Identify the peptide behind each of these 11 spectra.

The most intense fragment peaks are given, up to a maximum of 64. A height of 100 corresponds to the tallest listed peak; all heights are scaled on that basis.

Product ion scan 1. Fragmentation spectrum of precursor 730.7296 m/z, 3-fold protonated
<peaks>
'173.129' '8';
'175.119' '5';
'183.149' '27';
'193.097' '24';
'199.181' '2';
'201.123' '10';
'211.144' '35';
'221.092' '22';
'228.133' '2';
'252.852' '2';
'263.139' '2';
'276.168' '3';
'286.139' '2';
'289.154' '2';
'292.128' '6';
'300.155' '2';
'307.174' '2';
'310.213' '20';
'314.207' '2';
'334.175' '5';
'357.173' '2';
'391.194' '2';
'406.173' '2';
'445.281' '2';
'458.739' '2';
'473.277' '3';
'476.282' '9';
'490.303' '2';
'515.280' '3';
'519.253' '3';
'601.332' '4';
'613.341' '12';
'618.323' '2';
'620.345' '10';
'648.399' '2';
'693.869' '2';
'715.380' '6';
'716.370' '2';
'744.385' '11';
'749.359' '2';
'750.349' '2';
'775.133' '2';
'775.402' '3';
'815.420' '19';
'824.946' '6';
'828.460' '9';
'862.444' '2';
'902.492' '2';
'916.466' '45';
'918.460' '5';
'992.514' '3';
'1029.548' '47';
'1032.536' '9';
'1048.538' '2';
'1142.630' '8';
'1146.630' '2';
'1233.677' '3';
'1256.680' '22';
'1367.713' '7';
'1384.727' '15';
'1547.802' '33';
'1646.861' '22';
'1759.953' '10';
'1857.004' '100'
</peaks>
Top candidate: GYIPLVYQNIITAMHSLTR
Chance of being right: 99%
Not ruled out: nothing close
Molecular formula: C100H160N26O27S; Mass error: +0.1 ppm; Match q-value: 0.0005; Order not shown by the fragments: G1-Y2, S16-L17
Assignments: {"173.129": "int(SL-28)", "175.119": "y1", "183.149": "int(IP-28)", "193.097": "a2", "201.123": "int(SL)", "211.144": "int(IP)", "221.092": "b2", "228.133": "int(NI)", "263.139": "int(VY)", "276.168": "y2", "292.128": "int(YQ)", "307.174": "y5^2", "310.213": "int(PLV)", "334.175": "b3", "406.173": "int(YQN)", "458.739": "y8^2", "473.277": "int(PLVY)", "476.282": "y4", "515.280": "y9^2", "519.253": "int(YQNI)", "601.332": "int(PLVYQ)", "613.341": "y5", "715.380": "int(PLVYQN)", "744.385": "y6", "815.420": "y7", "916.466": "y8", "1029.548": "y9", "1048.538": "b9", "1142.630": "y10", "1256.680": "y11", "1367.713": "y12-17", "1384.727": "y12", "1547.802": "y13", "1646.861": "y14", "1759.953": "y15", "1857.004": "y16"}

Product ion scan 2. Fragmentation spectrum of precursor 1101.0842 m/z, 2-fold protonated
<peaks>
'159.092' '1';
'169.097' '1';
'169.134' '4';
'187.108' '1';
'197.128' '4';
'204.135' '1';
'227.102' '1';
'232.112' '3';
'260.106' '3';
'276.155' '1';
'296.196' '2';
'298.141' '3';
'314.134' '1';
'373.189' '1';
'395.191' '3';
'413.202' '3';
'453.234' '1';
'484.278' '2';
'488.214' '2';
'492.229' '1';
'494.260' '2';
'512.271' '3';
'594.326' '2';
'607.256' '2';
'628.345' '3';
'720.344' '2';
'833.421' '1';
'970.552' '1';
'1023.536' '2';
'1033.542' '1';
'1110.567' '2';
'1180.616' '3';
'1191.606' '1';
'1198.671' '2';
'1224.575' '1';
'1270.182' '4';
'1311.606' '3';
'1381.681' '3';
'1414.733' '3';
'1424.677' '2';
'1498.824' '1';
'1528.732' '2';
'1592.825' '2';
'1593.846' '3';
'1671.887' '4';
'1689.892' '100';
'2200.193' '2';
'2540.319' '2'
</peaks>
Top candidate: VSEPVPPTTIFSLLLDTDEK
Chance of being right: 99%
Not ruled out: nothing close
Molecular formula: C100H161N21O34; Mass error: +1.1 ppm; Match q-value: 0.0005; Order not shown by the fragments: V1-S2, E3-P4, P7-I10, S12-L13, T17-D18, E19-K20
Assignments: {"169.097": "b2-18", "169.134": "int(PV-28)", "187.108": "b2", "197.128": "int(PV)", "227.102": "int(EP)", "276.155": "y2", "298.141": "b3-18", "314.134": "int(SEP)", "395.191": "b4-18", "413.202": "b4", "484.278": "a5", "492.229": "y4", "494.260": "b5-18", "512.271": "b5", "607.256": "y5", "720.344": "y6", "833.421": "y7", "1033.542": "y9", "1180.616": "y10", "1592.825": "y14", "1671.887": "y15-18", "1689.892": "y15"}

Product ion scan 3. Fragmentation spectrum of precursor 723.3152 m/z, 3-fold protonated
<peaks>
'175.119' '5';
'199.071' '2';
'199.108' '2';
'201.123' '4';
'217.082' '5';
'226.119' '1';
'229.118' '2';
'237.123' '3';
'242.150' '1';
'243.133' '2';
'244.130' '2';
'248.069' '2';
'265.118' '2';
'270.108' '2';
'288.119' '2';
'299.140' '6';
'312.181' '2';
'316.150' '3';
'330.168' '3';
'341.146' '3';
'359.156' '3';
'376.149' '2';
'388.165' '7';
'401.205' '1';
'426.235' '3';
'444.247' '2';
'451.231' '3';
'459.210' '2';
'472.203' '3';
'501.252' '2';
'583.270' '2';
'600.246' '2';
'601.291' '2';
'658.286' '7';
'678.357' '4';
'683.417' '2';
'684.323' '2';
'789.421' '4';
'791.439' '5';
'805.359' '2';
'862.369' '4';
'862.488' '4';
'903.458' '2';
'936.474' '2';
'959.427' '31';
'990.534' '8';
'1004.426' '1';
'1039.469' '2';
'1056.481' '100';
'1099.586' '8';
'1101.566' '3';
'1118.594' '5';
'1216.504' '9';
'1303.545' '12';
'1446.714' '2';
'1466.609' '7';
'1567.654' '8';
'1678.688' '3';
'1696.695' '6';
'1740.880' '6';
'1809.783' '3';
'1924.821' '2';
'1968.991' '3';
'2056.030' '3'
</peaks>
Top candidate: AATDLETYSC(+57.02)PPGFWC(+57.02)HR
Chance of being right: 99%
Not ruled out: nothing close
Molecular formula: C95H134N26O29S2; Mass error: -0.6 ppm; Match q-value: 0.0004; Order not shown by the fragments: A1-T3
Assignments: {"175.119": "y1", "199.071": "int(TD-18)", "201.123": "int(DL-28)", "217.082": "int(TD)", "226.119": "b3-18", "229.118": "int(DL)", "237.123": "int(TY-28)", "243.133": "int(LE)", "244.130": "b3", "248.069": "int(SC(+57.02))", "265.118": "int(TY)", "270.108": "int(ATD-18)", "288.119": "int(ATD)", "312.181": "y2", "330.168": "int(TDL)", "341.146": "b4-18", "359.156": "b4", "401.205": "int(ATDL)", "459.210": "int(TDLE)", "472.203": "y3", "583.270": "b6-18", "600.246": "y9-17^2", "601.291": "b6", "658.286": "y4", "684.323": "b7-18", "805.359": "y5", "862.369": "y6", "959.427": "y7", "1004.426": "y16-18^2", "1039.469": "y8-17", "1056.481": "y8", "1216.504": "y9", "1303.545": "y10", "1466.609": "y11", "1567.654": "y12", "1696.695": "y13", "1809.783": "y14", "1924.821": "y15"}

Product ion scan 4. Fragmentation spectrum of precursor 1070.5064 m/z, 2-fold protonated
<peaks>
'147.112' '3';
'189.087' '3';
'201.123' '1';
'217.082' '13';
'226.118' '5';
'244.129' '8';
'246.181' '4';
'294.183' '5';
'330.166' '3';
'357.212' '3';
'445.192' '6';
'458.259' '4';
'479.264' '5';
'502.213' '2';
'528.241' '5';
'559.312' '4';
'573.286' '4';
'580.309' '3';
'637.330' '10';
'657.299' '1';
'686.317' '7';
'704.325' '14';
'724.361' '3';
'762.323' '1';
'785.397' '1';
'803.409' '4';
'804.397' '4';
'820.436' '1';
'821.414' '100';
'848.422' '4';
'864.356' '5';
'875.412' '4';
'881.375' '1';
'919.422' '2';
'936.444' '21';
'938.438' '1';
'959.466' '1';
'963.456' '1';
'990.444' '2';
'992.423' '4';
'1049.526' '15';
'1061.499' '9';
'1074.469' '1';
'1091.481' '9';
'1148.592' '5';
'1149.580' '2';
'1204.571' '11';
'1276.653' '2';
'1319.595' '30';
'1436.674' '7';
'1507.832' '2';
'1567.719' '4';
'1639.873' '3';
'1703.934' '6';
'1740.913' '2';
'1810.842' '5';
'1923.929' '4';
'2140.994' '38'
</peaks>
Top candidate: SEIDKMC(+57.02)QVIDPSGTGQFK
Chance of being right: 99%
Not ruled out: nothing close
Molecular formula: C90H146N24O32S2; Mass error: +0.3 ppm; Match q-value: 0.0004; Order not shown by the fragments: S1-E2, G16-Q17
Assignments: {"147.112": "y1", "189.087": "a2", "217.082": "b2", "244.129": "int(DK)", "294.183": "y2", "330.166": "b3", "357.212": "int(IDK)", "445.192": "b4", "479.264": "y4", "528.241": "int(PSGTGQ)", "573.286": "b5", "580.309": "y5", "637.330": "y6", "686.317": "b6-18", "704.325": "b6", "724.361": "y7", "803.409": "y8-18", "821.414": "y8", "864.356": "b7", "919.422": "y9-17", "936.444": "y9", "992.423": "b8", "1049.526": "y10", "1061.499": "p-18^2", "1074.469": "b9-17", "1091.481": "b9", "1148.592": "y11", "1204.571": "b10", "1276.653": "y12", "1319.595": "b11", "1436.674": "y13", "1567.719": "y14", "1810.842": "y16", "1923.929": "y17"}

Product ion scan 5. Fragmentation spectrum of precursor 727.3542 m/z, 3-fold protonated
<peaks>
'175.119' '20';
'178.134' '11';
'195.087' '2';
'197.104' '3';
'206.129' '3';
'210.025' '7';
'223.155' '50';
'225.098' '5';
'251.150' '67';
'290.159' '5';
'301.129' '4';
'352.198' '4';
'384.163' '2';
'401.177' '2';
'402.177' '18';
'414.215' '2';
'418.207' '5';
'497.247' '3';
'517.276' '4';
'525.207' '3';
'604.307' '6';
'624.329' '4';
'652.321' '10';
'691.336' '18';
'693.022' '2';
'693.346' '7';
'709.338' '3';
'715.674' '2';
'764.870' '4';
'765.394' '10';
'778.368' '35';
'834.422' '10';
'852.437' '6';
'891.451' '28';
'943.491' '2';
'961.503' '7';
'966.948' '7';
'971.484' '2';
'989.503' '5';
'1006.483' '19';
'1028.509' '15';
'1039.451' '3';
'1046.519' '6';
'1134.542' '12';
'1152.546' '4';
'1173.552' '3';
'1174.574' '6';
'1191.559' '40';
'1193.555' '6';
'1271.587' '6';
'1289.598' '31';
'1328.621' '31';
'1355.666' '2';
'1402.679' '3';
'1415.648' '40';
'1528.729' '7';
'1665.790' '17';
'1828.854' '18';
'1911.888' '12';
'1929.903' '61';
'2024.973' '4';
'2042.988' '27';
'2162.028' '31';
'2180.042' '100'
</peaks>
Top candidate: HLTYHISHGQDLSSSVQDR
Chance of being right: 99%
Not ruled out: nothing close
Molecular formula: C92H142N30O32; Mass error: +0.1 ppm; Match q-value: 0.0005; Order not shown by the fragments: Q17-D18
Assignments: {"175.119": "y1", "195.087": "int(HG)", "197.104": "int(SH-28)", "223.155": "a2", "225.098": "int(SH)", "251.150": "b2", "301.129": "int(YH)", "352.198": "b3", "401.177": "y3-17", "402.177": "int(TYH)", "414.215": "int(YHI)", "418.207": "y3", "497.247": "b4-18", "517.276": "y4", "604.307": "y5", "624.329": "a5", "652.321": "b5", "691.336": "y6", "764.870": "y14^2", "778.368": "y7", "834.422": "b7-18", "852.437": "b7", "891.451": "y8", "961.503": "a8", "971.484": "b8-18", "989.503": "b8", "1006.483": "y9", "1028.509": "b9-18", "1046.519": "b9", "1134.542": "y10", "1173.552": "y11-18", "1174.574": "b10", "1191.559": "y11", "1271.587": "b11-18", "1289.598": "b11", "1328.621": "y12", "1402.679": "b12", "1415.648": "y13", "1528.729": "y14", "1665.790": "y15", "1828.854": "y16", "1911.888": "y17-18", "1929.903": "y17", "2024.973": "y18-18", "2042.988": "y18", "2180.042": "p"}

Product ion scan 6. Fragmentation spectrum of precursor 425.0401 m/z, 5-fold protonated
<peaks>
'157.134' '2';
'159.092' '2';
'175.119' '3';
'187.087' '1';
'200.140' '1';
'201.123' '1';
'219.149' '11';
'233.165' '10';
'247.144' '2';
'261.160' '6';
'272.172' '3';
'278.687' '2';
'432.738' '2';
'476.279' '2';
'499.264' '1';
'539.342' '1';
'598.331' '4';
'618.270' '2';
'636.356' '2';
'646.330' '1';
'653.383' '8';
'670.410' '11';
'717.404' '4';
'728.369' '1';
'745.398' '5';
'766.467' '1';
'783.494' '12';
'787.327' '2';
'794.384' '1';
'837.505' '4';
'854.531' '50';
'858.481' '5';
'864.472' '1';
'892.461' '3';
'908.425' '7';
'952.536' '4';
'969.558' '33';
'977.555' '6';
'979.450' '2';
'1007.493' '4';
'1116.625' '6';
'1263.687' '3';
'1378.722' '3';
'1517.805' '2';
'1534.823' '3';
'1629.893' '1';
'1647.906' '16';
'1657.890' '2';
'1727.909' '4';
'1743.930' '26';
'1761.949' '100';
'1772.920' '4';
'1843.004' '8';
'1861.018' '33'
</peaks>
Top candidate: IFVNLRDFFDAINKRPR
Chance of being right: 99%
Not ruled out: nothing close
Molecular formula: C98H153N29O24; Mass error: -0.1 ppm; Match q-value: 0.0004; Order not shown by the fragments: I1-F2, K14-R15
Assignments: {"175.119": "y1", "219.149": "int(FV-28)", "233.165": "a2", "247.144": "int(FV)", "261.160": "b2", "272.172": "y2", "278.687": "y4^2", "476.279": "y8-18^2", "499.264": "int(NLRD)", "539.342": "y4-17", "653.383": "y5-17", "670.410": "y5", "766.467": "y6-17", "783.494": "y6", "837.505": "y7-17", "854.531": "y7", "858.481": "b7", "952.536": "y8-17", "969.558": "y8", "1116.625": "y9", "1263.687": "y10", "1378.722": "y11", "1517.805": "y12-17", "1534.823": "y12", "1629.893": "y13-18", "1647.906": "y13", "1743.930": "y14-18", "1761.949": "y14", "1843.004": "y15-18", "1861.018": "y15"}

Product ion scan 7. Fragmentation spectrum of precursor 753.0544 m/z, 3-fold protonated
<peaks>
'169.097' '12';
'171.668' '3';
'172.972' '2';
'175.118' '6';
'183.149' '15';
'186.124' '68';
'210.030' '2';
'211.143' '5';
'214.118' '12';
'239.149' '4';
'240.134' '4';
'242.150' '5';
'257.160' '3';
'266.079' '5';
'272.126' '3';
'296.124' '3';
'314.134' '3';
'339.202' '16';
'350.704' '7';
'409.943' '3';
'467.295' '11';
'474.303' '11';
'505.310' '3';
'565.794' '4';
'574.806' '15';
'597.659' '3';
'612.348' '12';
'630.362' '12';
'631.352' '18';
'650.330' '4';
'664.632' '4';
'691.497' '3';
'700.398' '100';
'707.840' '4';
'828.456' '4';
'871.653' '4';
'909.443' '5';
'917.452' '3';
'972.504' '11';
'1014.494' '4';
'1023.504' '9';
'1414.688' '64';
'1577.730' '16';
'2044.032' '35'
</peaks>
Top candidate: NVPLQKYPSEEGSQPESVIR
Chance of being right: 90%
Not ruled out: nothing close
Molecular formula: C98H157N27O34; Mass error: +1.2 ppm; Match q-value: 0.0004; Order not shown by the fragments: N1-V2, P3-L4, Q5-K6, P8-E11, G12-S13, P15-E16, S17-I19
Assignments: {"175.118": "y1", "183.149": "int(PL-28)", "186.124": "a2", "211.143": "int(PL)", "214.118": "b2", "242.150": "int(LQ)", "257.160": "int(QK)", "296.124": "int(PSE-18)", "314.134": "int(PSE)", "339.202": "int(PLQ)", "350.704": "y6^2", "467.295": "int(PLQK)", "474.303": "y4", "630.362": "int(PLQKY)", "700.398": "y6", "707.840": "y13^2", "828.456": "y7", "917.452": "y16^2", "972.504": "y9", "1414.688": "y13", "1577.730": "y14", "2044.032": "y18"}

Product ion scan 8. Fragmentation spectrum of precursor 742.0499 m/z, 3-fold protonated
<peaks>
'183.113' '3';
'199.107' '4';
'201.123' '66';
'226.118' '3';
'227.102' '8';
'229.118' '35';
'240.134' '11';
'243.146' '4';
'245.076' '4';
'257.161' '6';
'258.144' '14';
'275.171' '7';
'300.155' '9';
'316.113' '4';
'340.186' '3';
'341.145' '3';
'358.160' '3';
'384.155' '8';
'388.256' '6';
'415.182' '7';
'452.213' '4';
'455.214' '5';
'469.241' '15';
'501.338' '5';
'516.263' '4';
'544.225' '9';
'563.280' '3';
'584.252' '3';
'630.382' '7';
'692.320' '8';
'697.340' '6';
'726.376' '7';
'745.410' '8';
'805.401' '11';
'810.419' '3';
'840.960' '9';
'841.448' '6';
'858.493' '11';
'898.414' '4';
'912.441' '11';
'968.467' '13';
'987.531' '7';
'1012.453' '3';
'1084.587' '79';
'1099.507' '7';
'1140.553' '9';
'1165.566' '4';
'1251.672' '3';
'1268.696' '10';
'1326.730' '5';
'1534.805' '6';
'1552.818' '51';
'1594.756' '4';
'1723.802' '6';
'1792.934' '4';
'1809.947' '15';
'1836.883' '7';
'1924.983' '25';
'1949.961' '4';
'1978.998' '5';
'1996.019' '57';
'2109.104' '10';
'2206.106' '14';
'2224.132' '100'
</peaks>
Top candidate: DLADEKPENKPEIDELLQK
Chance of being right: 99%
Not ruled out: nothing close
Molecular formula: C96H158N24O36; Mass error: +0.4 ppm; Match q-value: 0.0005; Order not shown by the fragments: P7-E8, Q18-K19
Assignments: {"199.107": "int(PE-28)", "201.123": "a2", "227.102": "int(PE)", "229.118": "b2", "243.146": "int(NK)", "245.076": "int(DE)", "257.161": "y2-18", "258.144": "y2-17", "275.171": "y2", "300.155": "b3", "316.113": "int(ADE)", "340.186": "int(PEI)", "341.145": "int(PEN)", "358.160": "int(EID)", "388.256": "y3", "415.182": "b4", "455.214": "int(PEID)", "469.241": "int(KPEN)", "501.338": "y4", "544.225": "b5", "584.252": "int(PEIDE)", "630.382": "y5", "697.340": "int(PEIDEL)", "745.410": "y6", "840.960": "y14^2", "858.493": "y7", "898.414": "b8", "987.531": "y8", "1012.453": "b9", "1084.587": "y9", "1140.553": "b10", "1326.730": "y11", "1534.805": "y13-18", "1552.818": "y13", "1594.756": "b14", "1723.802": "b15", "1792.934": "y15-17", "1809.947": "y15", "1836.883": "b16", "1924.983": "y16", "1949.961": "b17", "1978.998": "y17-17", "1996.019": "y17", "2109.104": "y18", "2224.132": "p"}

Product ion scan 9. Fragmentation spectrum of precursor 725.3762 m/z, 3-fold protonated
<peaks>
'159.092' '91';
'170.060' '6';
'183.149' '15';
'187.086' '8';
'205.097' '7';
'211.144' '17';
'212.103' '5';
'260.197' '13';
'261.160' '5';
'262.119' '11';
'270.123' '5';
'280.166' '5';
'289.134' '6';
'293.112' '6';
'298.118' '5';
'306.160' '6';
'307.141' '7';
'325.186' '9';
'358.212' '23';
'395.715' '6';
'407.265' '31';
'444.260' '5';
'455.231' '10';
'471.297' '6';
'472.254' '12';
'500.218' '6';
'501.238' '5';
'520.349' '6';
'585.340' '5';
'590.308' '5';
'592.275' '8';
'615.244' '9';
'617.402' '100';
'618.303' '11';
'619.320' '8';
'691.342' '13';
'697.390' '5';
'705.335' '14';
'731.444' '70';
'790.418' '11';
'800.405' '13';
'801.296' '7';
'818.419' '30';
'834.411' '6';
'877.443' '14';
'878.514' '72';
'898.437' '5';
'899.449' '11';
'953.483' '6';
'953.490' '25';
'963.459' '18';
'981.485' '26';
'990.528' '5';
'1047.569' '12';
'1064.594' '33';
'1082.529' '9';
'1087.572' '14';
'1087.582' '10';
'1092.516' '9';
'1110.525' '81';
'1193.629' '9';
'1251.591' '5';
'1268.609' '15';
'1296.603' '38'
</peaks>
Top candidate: FGLYHSLYEWFNPLFLK
Chance of being right: 99%
Not ruled out: nothing close
Molecular formula: C111H148N22O24; Mass error: +1.4 ppm; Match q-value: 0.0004; Order not shown by the fragments: F1-G2, L3-H5, L16-K17
Assignments: {"159.092": "imm(W)", "183.149": "int(PL-28)", "187.086": "b2-18", "205.097": "b2", "211.144": "int(PL)", "212.103": "int(NP)", "260.197": "y2", "261.160": "int(LF)", "262.119": "int(FN)", "293.112": "int(YE)", "325.186": "int(NPL)", "358.212": "int(PLF)", "407.265": "y3", "471.297": "int(PLFL)", "472.254": "int(FNPL)", "520.349": "y4", "590.308": "a5", "592.275": "int(LYEW)", "617.402": "y5", "618.303": "b5", "705.335": "b6", "731.444": "y6", "800.405": "b7-18", "818.419": "b7", "878.514": "y7", "953.490": "a8", "981.485": "b8", "1047.569": "y8-17", "1064.594": "y8", "1082.529": "a9", "1092.516": "b9-18", "1110.525": "b9", "1193.629": "y9", "1268.609": "a10", "1296.603": "b10"}

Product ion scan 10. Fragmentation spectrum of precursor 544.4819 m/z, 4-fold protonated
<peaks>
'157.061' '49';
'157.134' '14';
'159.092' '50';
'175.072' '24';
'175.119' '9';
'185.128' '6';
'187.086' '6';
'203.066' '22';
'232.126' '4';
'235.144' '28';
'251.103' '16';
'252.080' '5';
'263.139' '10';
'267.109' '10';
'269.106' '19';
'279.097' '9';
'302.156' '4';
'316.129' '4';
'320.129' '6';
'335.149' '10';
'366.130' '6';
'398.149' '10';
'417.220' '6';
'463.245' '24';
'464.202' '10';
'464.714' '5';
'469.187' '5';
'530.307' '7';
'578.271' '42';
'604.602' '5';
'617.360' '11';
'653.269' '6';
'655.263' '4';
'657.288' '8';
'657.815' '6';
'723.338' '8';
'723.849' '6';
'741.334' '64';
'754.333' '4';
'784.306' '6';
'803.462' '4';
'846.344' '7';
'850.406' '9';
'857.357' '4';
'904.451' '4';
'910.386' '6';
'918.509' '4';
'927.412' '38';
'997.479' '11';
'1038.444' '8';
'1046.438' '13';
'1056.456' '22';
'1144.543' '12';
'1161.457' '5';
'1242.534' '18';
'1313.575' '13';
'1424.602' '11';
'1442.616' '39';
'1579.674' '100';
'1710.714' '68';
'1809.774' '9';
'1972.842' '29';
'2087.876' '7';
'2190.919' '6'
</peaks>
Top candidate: SDYVMHEAWEWYDKC(+57.02)R
Chance of being right: 99%
Not ruled out: nothing close
Molecular formula: C97H131N25O29S2; Mass error: -0.0 ppm; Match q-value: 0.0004; Order not shown by the fragments: none
Assignments: {"159.092": "imm(W)", "175.072": "a2", "175.119": "y1", "203.066": "b2", "232.126": "y3^2", "235.144": "int(YV-28)", "251.103": "int(DY-28)", "263.139": "int(YV)", "267.109": "int(HE)", "269.106": "int(MH)", "279.097": "int(DY)", "316.129": "int(WE)", "335.149": "y2", "366.130": "b3", "398.149": "int(MHE)", "463.245": "y3", "469.187": "int(MHEA)", "578.271": "y4", "657.288": "y9^2", "741.334": "y5", "910.386": "y6-17", "927.412": "y6", "1038.444": "y7-18", "1056.456": "y7", "1242.534": "y8", "1313.575": "y9", "1424.602": "y10-18", "1442.616": "y10", "1579.674": "y11", "1710.714": "y12", "1809.774": "y13", "1972.842": "y14", "2087.876": "y15"}

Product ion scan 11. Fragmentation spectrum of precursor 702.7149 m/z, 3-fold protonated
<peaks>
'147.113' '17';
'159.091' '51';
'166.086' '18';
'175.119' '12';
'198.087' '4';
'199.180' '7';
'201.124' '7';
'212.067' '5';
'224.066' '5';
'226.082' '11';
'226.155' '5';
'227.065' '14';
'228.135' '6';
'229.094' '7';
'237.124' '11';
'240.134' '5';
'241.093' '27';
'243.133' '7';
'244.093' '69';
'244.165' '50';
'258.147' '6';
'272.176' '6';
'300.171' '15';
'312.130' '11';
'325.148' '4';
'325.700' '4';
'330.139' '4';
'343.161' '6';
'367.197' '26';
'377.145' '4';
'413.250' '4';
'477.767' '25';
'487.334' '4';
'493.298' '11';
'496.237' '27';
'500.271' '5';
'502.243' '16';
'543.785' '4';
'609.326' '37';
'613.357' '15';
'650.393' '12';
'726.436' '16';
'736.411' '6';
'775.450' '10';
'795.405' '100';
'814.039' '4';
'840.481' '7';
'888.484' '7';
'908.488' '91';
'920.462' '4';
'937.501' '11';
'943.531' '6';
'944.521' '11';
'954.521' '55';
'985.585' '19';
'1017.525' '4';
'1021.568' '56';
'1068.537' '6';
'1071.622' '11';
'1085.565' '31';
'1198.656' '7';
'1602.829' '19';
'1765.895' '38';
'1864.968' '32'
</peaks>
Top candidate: KELEILNNMLIWLEGYK
Chance of being right: 99%
Not ruled out: nothing close
Molecular formula: C98H156N22O27S; Mass error: -0.1 ppm; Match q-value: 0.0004; Order not shown by the fragments: K1-E2, L3-E4, G15-Y16
Assignments: {"147.113": "y1", "159.091": "imm(W)", "228.135": "int(LN)", "229.094": "int(NN)", "240.134": "b2-18", "243.133": "int(EL)", "258.147": "b2", "272.176": "int(IW-28)", "300.171": "int(IW)", "367.197": "y3", "477.767": "b8^2", "496.237": "y4", "500.271": "b4", "609.326": "y5", "613.357": "b5", "726.436": "b6", "795.405": "y6", "840.481": "b7", "908.488": "y7", "937.501": "b8-17", "954.521": "b8", "1021.568": "y8", "1068.537": "b9-17", "1085.565": "b9", "1198.656": "b10"}

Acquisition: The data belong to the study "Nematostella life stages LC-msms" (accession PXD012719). Organism(s): Nematostella vectensis. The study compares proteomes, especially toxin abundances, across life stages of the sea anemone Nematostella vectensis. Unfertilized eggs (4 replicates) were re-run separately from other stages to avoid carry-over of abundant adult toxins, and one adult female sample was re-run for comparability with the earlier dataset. Proteins were subjected to digestion with trypsin. Measurements were performed with Q Exactive as the instrument. Where isotope peaks gave a fragment's charge, it was converted to its singly charged m/z.